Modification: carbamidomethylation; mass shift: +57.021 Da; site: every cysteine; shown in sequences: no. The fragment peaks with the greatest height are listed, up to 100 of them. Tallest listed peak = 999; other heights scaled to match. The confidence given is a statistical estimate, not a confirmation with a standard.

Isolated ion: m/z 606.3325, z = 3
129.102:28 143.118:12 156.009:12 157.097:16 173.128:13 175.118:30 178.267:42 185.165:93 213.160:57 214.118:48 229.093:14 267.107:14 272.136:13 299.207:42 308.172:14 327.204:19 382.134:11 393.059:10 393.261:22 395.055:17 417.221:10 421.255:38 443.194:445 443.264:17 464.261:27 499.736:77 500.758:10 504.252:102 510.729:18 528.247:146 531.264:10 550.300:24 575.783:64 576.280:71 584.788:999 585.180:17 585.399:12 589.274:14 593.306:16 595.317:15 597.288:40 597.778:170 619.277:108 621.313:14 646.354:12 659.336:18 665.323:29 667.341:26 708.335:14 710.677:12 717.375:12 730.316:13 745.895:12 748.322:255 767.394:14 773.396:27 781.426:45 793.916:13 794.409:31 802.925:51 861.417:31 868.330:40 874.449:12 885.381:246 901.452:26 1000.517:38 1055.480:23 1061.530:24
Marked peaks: y1 at 175.118, a3 at 299.207, b3 at 327.204, y5 at 504.252, y11(2+) at 531.264, y12(2+) at 595.317, y15(2+) at 745.895, y16(2+) at 781.426, y9 at 861.417, y11 at 1061.530
Possible identities:
- [Carbamyl]-VLATVTKTVGGDKNGGTR (0.15)
- VLATVTK[Carbamyl]TVGGDKNGGTR (0.15)
- none of these (0.70)
Neutral mass: 1815.976 Da

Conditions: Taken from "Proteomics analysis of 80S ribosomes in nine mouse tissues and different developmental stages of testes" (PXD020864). Sample from Mus musculus. The study profiles the protein composition of 80S monosomes purified from nine adult mouse tissues to look for tissue-specific ribosome heterogeneity. It also profiles testes at 1, 2, 3 and 4 weeks after birth to follow ribosome composition during testis development. 80S monosomes isolated; proteins extracted in urea buffer, trypsin digested, desalted on tC18 Sep-Pak; nanoLC (Easy-nLC 1200, PepMap C18 trap and 25 cm analytical column) coupled to Orbitrap Fusion Lumos. Experimental condition: material: testis; time: adult; extract: 80S ribosome (monosome) proteins. Proteins were digested with trypsin. The spectra come from Orbitrap Fusion Lumos, and fragmentation was by HCD.